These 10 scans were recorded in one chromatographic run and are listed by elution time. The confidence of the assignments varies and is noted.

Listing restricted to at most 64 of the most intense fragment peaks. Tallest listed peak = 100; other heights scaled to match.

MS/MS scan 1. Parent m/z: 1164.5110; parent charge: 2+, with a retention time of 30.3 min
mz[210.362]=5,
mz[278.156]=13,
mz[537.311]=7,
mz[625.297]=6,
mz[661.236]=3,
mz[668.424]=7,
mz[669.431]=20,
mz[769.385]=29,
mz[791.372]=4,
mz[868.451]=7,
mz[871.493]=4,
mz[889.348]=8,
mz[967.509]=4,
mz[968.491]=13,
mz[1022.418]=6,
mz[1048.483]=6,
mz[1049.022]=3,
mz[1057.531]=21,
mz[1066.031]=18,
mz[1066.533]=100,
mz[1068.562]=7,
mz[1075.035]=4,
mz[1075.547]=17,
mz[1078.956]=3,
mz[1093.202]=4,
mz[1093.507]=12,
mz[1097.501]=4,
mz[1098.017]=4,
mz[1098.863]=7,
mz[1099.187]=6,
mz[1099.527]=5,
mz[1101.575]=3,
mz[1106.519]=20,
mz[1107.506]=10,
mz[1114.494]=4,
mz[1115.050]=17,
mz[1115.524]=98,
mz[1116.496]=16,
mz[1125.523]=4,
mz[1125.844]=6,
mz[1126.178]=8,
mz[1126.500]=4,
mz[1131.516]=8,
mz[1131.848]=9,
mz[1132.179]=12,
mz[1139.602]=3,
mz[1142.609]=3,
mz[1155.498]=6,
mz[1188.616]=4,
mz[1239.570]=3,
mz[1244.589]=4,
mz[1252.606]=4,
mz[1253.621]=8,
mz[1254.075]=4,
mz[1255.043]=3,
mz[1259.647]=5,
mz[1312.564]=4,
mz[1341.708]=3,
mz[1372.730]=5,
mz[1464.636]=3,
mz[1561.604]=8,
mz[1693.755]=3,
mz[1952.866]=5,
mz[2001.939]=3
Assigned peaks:
537.311 → y(5)
669.431 → y(6)
871.493 → y(8)
1101.575 → y(10)
1188.616 → y(11)
1259.647 → y(12)
1372.730 → y(13)
278.156 → b(2)
661.236 → b(5)
1561.604 → b(14)-98
1693.755 → b(15)-98
1115.524 → precursor-98(2+)
1155.498 → precursor-18(2+)
Putative peptide: R(+6.02)DS(+79.97)SES(+79.97)QLASTESDK(+4.03)PTTGR(+6.02)
Probability correct: 50%
Other candidates: R(+6.02)DSS(+79.97)ES(+79.97)QLASTESDK(+4.03)PTTGR(+6.02) (prob. 35%); R(+6.02)DS(+79.97)S(+79.97)ESQLASTESDK(+4.03)PTTGR(+6.02) (prob. 5%)

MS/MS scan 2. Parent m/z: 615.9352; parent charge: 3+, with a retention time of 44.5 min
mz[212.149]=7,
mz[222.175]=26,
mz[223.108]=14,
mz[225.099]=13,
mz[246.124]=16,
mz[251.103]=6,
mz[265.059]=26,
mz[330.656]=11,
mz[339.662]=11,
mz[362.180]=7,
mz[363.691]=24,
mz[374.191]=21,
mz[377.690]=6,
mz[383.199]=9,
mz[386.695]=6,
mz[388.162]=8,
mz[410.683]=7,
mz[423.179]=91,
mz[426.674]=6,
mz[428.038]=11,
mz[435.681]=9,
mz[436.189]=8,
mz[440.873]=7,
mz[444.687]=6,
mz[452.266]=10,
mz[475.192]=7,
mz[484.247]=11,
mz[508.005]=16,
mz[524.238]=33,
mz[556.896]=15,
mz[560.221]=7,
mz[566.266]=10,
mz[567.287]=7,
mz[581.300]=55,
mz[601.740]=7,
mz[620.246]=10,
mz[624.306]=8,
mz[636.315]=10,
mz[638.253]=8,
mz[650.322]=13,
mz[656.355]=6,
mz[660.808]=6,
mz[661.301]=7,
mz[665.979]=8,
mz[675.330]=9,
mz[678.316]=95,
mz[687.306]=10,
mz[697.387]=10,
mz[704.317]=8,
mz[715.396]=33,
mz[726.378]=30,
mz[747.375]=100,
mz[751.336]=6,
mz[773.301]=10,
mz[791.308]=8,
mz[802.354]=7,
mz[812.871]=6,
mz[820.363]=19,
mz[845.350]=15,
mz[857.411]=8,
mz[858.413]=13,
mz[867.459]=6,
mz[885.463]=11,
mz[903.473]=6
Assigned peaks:
383.199 → y(3)
484.247 → y(4)
581.300 → y(5)
845.350 → y(7)
423.179 → y(7)(2+)
791.308 → b(7)
444.687 → b(8)(2+)
650.322 → y(6)-98
747.375 → y(7)-98
374.191 → y(7)-98(2+)
820.363 → y(14)-18(2+)
773.301 → b(7)-18
435.681 → b(8)-18(2+)
903.473 → b(9)-98
Putative peptide: TSSK(+4.03)ESS(+79.97)PIPS(+79.97)PTSDR(+6.02)
Probability correct: 55%
Other candidates: TS(+79.97)SK(+4.03)ESSPIPS(+79.97)PTSDR(+6.02) (prob. 15%); TSS(+79.97)K(+4.03)ESSPIPS(+79.97)PTSDR(+6.02) (prob. 10%); T(+79.97)SSK(+4.03)ESSPIPS(+79.97)PTSDR(+6.02) (prob. 10%)

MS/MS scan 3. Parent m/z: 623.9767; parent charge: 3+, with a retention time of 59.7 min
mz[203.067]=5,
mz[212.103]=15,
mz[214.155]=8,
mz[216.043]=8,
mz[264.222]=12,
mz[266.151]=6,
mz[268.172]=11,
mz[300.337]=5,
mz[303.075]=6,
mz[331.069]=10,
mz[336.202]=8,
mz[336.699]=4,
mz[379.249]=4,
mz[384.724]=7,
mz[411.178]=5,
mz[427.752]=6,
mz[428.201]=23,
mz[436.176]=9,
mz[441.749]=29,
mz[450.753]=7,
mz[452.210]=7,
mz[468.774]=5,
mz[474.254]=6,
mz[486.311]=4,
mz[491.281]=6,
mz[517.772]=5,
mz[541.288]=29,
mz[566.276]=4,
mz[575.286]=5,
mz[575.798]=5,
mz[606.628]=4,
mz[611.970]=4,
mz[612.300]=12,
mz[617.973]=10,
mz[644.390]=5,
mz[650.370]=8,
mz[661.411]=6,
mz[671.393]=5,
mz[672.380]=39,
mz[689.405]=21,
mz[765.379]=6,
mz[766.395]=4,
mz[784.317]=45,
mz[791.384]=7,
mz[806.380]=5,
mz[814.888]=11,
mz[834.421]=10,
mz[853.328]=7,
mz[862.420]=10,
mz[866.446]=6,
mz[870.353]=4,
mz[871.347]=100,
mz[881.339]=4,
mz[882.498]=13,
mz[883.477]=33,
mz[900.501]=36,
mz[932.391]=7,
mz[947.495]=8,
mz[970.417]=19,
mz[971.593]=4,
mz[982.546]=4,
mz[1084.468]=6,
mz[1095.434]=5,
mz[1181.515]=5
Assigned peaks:
268.172 → y(2)
428.201 → y(3)
541.288 → y(4)
784.317 → y(5)
871.347 → y(6)
436.176 → y(6)(2+)
970.417 → y(7)
1084.468 → y(8)
1181.515 → y(9)
814.888 → y(13)(2+)
689.405 → b(6)
900.501 → b(8)
450.753 → b(8)(2+)
411.178 → y(3)-17
853.328 → y(6)-18
806.380 → y(13)-17(2+)
862.420 → y(14)-18(2+)
486.311 → b(4)-17
671.393 → b(6)-18
672.380 → b(6)-17
336.202 → b(6)-18(2+)
384.724 → b(7)-18(2+)
882.498 → b(8)-18
883.477 → b(8)-17
441.749 → b(8)-18(2+)
982.546 → b(9)-17
491.281 → b(9)-18(2+)
214.155 → a(2)
661.411 → a(6)
617.973 → precursor-18(3+)
212.103 → internal-PN
303.075 → internal-SY(+79.97)-28
331.069 → internal-SY(+79.97)
216.043 → imm Y(ph)
Putative peptide: QLVR(+6.02)GEPNVSY(+79.97)IC(+57.02)SR(+6.02)
Probability correct: 99%

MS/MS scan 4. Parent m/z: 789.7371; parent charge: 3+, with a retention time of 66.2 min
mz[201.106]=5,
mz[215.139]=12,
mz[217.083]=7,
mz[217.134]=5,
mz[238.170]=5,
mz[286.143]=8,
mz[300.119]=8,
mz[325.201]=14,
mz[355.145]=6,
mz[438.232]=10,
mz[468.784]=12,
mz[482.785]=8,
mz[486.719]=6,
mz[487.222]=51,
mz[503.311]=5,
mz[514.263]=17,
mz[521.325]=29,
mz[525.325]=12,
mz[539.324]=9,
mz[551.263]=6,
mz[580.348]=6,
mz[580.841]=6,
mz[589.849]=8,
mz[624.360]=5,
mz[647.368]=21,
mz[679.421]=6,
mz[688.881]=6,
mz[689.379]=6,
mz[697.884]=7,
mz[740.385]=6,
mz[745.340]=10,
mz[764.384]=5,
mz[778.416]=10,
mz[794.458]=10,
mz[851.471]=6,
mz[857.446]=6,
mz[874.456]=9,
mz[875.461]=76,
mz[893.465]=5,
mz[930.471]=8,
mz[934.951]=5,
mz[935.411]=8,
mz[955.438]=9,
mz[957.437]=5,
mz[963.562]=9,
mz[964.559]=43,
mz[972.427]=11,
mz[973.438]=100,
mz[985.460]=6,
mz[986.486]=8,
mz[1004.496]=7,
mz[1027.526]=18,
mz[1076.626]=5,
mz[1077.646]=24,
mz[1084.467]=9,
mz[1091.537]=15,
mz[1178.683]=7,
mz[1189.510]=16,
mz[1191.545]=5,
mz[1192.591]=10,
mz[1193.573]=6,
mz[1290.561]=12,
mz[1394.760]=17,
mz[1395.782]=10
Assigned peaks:
238.170 → y(2)
325.201 → y(3)
521.325 → y(5)
745.340 → y(7)
973.438 → y(9)
487.222 → y(9)(2+)
1189.510 → y(11)
1290.561 → y(12)
580.348 → b(5)
679.421 → b(6)
794.458 → b(7)
851.471 → b(8)
964.559 → b(9)
482.785 → b(9)(2+)
1077.646 → b(10)
539.324 → b(10)(2+)
1178.683 → b(11)
589.849 → b(11)(2+)
1394.760 → b(13)
697.884 → b(13)(2+)
503.311 → y(5)-18
647.368 → y(7)-98
778.416 → y(8)-98
875.461 → y(9)-98
955.438 → y(9)-18
438.232 → y(9)-98(2+)
1004.496 → y(10)-98
1084.467 → y(10)-18
1091.537 → y(11)-98
1192.591 → y(12)-98
580.841 → b(11)-18(2+)
624.360 → b(12)-18(2+)
688.881 → b(13)-18(2+)
689.379 → b(13)-17(2+)
215.139 → internal-LT
217.083 → internal-SE
Putative peptide: GK(+4.03)EK(+4.03)EVDGLLTSEPMGS(+79.97)PVSSK(+4.03)
Probability correct: 99%

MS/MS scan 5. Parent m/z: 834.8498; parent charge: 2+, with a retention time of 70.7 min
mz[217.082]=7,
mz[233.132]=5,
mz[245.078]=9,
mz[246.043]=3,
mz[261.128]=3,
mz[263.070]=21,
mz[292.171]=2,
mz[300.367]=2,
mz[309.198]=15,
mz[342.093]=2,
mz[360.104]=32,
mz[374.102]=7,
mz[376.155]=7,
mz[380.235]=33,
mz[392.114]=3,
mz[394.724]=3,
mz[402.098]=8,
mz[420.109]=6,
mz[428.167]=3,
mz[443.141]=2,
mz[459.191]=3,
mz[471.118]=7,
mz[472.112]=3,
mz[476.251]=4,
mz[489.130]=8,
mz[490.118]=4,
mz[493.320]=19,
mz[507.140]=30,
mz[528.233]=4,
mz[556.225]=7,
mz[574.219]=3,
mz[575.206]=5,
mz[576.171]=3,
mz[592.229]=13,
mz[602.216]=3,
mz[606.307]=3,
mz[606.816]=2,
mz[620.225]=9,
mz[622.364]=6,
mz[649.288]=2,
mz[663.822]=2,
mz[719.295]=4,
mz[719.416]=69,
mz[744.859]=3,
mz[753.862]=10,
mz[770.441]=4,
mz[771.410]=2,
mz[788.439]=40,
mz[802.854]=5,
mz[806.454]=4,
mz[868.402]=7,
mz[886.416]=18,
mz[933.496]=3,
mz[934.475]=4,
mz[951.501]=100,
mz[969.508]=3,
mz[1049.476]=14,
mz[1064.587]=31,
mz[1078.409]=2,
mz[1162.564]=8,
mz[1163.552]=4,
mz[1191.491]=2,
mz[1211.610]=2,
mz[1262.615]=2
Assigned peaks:
309.198 → y(2)
380.235 → y(3)
493.320 → y(4)
622.364 → y(5)
719.416 → y(6)
886.416 → y(7)
1049.476 → y(8)
1162.564 → y(9)
245.078 → b(2)
360.104 → b(3)
507.140 → b(4)
620.225 → b(5)
292.171 → y(2)-17
788.439 → y(7)-98
868.402 → y(7)-18
394.724 → y(7)-98(2+)
951.501 → y(8)-98
476.251 → y(8)-98(2+)
1064.587 → y(9)-98
663.822 → y(11)-98(2+)
342.093 → b(3)-18
443.141 → b(4)-64
489.130 → b(4)-18
556.225 → b(5)-64
602.216 → b(5)-18
719.295 → b(6)-64
1078.409 → b(9)-98
1191.491 → b(10)-98
217.082 → a(2)
592.229 → a(5)
802.854 → precursor-64(2+)
233.132 → internal-M(+15.99)L-28
261.128 → internal-M(+15.99)L
263.070 → internal-DM(+15.99)
374.102 → internal-EDM(+15.99)-18
376.155 → internal-DM(+15.99)L
392.114 → internal-EDM(+15.99)
Putative peptide: DEDM(+15.99)LYS(+79.97)PELAQR(+6.02)
Probability correct: 99%

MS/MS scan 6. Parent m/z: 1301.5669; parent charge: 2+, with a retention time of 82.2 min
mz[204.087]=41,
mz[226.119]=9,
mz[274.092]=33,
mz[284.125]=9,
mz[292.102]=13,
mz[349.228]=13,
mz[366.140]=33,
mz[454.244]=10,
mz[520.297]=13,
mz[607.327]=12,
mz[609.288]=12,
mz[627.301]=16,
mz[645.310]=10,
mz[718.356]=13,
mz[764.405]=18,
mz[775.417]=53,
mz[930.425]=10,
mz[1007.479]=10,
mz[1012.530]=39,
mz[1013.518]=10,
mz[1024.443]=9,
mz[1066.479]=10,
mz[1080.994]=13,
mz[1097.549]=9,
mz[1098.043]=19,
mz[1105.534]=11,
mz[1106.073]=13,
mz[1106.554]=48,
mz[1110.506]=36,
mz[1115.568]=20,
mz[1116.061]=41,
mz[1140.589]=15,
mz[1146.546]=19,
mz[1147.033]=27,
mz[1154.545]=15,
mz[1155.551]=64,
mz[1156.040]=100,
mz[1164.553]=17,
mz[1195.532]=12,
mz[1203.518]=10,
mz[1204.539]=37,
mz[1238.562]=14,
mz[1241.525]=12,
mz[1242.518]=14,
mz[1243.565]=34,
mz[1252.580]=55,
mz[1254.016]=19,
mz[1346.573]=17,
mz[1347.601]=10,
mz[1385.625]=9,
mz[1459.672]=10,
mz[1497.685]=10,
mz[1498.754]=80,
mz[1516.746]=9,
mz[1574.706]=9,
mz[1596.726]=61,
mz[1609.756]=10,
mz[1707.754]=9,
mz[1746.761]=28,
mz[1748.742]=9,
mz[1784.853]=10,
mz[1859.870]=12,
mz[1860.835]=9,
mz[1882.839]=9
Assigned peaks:
454.244 → y(4)
645.310 → b(6)
930.425 → b(9)
1346.573 → y(12)-98
1459.672 → y(13)-98
1574.706 → y(14)-98
1746.761 → y(16)-98
1859.870 → y(17)-98
1080.994 → y(20)-98(2+)
627.301 → b(6)-18
1252.580 → precursor-98(2+)
Putative peptide: EDVSTLIGDDLASC(+57.02)K(+4.03)DET(+79.97)DESSK(+4.03)
Probability correct: 55%
Other candidates: EDVSTLIGDDLAS(+79.97)C(+57.02)K(+4.03)DETDESSK(+4.03) (prob. 15%); EDVSTLIGDDLASC(+57.02)K(+4.03)DETDESS(+79.97)K(+4.03) (prob. 10%); EDVSTLIGDDLASC(+57.02)K(+4.03)DETDES(+79.97)SK(+4.03) (prob. 10%)

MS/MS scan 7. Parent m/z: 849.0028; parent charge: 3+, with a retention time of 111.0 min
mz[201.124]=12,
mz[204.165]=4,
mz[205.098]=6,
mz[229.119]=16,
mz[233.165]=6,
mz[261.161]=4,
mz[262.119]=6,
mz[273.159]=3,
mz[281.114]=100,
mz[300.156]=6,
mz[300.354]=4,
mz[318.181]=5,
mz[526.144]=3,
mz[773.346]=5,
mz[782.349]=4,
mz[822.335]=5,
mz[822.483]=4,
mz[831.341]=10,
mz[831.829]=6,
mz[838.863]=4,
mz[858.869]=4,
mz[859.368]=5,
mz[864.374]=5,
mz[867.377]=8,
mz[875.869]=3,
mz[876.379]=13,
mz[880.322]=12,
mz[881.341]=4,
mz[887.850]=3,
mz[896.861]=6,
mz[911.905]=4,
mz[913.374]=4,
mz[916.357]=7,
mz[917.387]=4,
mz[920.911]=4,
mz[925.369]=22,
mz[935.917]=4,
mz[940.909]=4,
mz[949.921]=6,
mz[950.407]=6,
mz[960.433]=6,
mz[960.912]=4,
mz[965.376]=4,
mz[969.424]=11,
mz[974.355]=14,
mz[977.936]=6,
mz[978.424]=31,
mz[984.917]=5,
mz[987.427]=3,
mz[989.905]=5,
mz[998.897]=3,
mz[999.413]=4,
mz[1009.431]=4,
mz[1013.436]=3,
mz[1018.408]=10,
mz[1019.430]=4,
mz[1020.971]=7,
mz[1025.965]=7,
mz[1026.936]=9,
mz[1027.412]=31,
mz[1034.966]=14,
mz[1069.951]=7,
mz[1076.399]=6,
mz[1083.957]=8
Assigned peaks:
281.114 → y(2)
229.119 → b(2)
300.156 → b(3)
822.483 → b(7)
880.322 → b(14)(2+)
974.355 → b(16)(2+)
1076.399 → b(18)(2+)
831.341 → b(14)-98(2+)
896.861 → b(15)-98(2+)
925.369 → b(16)-98(2+)
998.897 → b(17)-98(2+)
1027.412 → b(18)-98(2+)
1083.957 → b(19)-98(2+)
201.124 → a(2)
204.165 → internal-AK(+4.03)
205.098 → internal-GF
233.165 → internal-LF-28
261.161 → internal-LF
262.119 → internal-GFG
318.181 → internal-FGL
Putative peptide: VEAK(+4.03)K(+4.03)EES(+79.97)EES(+79.97)DDDMGFGLFD
Probability correct: 90%

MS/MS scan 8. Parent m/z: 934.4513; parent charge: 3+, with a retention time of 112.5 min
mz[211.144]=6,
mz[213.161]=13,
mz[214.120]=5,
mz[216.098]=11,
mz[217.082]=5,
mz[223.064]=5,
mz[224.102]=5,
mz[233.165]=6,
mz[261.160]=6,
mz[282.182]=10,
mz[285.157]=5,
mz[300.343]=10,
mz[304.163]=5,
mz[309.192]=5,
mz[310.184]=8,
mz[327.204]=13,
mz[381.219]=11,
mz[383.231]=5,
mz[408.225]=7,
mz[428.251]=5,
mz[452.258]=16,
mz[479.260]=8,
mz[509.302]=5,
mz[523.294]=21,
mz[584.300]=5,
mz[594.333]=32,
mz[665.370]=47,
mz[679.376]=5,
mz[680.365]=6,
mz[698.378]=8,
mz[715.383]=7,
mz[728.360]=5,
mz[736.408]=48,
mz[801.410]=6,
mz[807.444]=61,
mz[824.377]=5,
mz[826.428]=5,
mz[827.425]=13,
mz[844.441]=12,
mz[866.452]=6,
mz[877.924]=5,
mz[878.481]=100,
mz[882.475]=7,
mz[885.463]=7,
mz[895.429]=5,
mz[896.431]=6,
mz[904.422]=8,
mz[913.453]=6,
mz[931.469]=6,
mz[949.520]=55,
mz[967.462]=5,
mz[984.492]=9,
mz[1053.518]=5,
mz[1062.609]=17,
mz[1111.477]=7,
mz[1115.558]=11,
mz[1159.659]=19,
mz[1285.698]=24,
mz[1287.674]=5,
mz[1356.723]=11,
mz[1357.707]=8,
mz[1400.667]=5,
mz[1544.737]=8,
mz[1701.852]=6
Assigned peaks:
310.184 → y(2)
381.219 → y(3)
452.258 → y(4)
523.294 → y(5)
594.333 → y(6)
665.370 → y(7)
736.408 → y(8)
807.444 → y(9)
878.481 → y(10)
949.520 → y(11)
1062.609 → y(12)
1159.659 → y(13)
213.161 → b(2)
327.204 → b(3)
428.251 → b(4)
844.441 → b(8)
931.469 → b(9)
1285.698 → y(15)-98
1701.852 → y(19)-98
309.192 → b(3)-18
584.300 → b(6)-18
698.378 → b(7)-17
826.428 → b(8)-18
827.425 → b(8)-17
1400.667 → b(14)-18
211.144 → internal-PL
214.120 → internal-AAA
216.098 → internal-NT
217.082 → internal-ES
282.182 → internal-PLA
285.157 → internal-AAAA
Putative peptide: VLNTSSLESATDEAGS(+79.97)PLAAAAAAAAAER(+6.02)
Probability correct: 98%

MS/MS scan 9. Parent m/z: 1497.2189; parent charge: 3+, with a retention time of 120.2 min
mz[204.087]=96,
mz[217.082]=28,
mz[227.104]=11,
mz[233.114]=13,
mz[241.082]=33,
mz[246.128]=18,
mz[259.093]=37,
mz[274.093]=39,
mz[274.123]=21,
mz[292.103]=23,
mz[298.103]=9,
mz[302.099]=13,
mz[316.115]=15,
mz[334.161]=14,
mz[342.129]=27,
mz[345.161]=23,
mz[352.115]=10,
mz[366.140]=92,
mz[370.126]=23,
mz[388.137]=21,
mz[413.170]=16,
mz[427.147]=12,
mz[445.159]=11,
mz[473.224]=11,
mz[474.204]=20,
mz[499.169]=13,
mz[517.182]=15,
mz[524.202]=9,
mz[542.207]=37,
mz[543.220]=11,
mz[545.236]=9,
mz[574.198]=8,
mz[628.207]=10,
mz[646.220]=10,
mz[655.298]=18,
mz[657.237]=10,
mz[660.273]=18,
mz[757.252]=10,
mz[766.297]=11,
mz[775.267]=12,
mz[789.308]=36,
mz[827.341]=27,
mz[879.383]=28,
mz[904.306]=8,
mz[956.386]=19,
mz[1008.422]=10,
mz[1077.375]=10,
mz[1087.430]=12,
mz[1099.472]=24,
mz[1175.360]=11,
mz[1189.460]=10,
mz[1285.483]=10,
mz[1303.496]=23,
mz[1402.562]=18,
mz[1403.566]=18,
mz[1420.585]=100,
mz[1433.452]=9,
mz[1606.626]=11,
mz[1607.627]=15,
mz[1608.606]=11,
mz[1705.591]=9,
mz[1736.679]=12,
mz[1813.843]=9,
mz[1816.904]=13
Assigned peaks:
233.114 → y(2)
334.161 → y(3)
766.297 → y(7)
879.383 → y(8)
1008.422 → y(9)
1420.585 → y(13)
274.123 → b(2)
345.161 → b(3)
474.204 → b(4)
545.236 → b(5)
660.273 → b(6)
789.308 → b(7)
1402.562 → y(13)-18
246.128 → a(2)
298.103 → internal-EAD-18
302.099 → internal-GDE
316.115 → internal-EAD
342.129 → internal-PED
370.126 → internal-EEE-18
388.137 → internal-EEE
413.170 → internal-EGEP
445.159 → internal-EADE
517.182 → internal-EEEE
542.207 → internal-PEDAE
655.298 → internal-PEDAEL
1403.566 → y(13)-18 M+1
Putative peptide: C(+57.02)LAEADEP(+15.99)NVT(+79.97)S(+79.97)EEEEEEEEEEEGEPEDAELGDEMTDV selected as M+1
Probability correct: 80%

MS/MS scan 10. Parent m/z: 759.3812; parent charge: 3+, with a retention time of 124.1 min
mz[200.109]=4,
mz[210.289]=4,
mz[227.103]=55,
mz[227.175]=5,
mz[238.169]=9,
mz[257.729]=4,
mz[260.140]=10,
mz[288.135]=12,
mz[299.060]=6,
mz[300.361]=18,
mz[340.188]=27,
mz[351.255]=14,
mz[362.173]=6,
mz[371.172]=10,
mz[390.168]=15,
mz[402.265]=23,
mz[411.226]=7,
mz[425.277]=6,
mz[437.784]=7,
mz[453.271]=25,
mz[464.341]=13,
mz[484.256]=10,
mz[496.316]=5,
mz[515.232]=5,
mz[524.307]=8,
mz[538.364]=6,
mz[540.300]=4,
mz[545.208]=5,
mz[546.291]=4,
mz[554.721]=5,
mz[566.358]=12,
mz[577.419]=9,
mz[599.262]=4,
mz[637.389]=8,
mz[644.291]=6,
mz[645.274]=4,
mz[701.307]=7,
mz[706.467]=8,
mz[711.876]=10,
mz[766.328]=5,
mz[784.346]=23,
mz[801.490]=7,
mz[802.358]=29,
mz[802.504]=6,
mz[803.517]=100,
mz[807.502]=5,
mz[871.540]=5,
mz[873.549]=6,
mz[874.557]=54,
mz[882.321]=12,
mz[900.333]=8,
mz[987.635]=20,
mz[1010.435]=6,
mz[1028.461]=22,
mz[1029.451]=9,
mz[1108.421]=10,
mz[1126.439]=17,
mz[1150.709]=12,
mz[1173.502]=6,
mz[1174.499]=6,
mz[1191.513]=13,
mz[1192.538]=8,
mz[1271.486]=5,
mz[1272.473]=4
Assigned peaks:
238.169 → y(2)
351.255 → y(3)
464.341 → y(4)
577.419 → y(5)
706.467 → y(6)
803.517 → y(7)
402.265 → y(7)(2+)
874.557 → y(8)
437.784 → y(8)(2+)
987.635 → y(9)
1150.709 → y(10)
288.135 → b(2)
900.333 → b(7)
1126.439 → b(9)
371.172 → b(3)-98
484.256 → b(4)-98
644.291 → b(5)-98
701.307 → b(6)-98
802.358 → b(7)-98
882.321 → b(7)-18
1028.461 → b(9)-98
1108.421 → b(9)-18
1191.513 → b(10)-98
1271.486 → b(10)-18
260.140 → a(2)
227.103 → internal-PE
227.175 → internal-II
340.188 → internal-PEI
390.168 → internal-PEY
411.226 → internal-LAPE
453.271 → internal-PEII
566.358 → internal-PEIIL
Putative peptide: TWT(+79.97)LC(+57.02)GTPEYLAPEIILSK(+4.03)
Probability correct: 80%
Other candidates: TWTLC(+57.02)GT(+79.97)PEYLAPEIILSK(+4.03) (prob. 15%); T(+79.97)WTLC(+57.02)GTPEYLAPEIILSK(+4.03) (prob. 5%)

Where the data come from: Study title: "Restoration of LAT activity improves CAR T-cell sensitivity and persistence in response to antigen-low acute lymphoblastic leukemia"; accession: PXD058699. The sample was sourced from Homo sapiens. Sample conditions: strain: Jurkat (CD22BBz CAR clone) co-incubated with NALM6; material: cells; time: 15 min co-incubation; extract: phosphopeptides (TiO2 and Fe-NTA enrichment); fraction: high pH fraction 6. The peptides come from proteins digested with trypsin. Acquisition details: instrument Q Exactive HF-X, fragmentation HCD.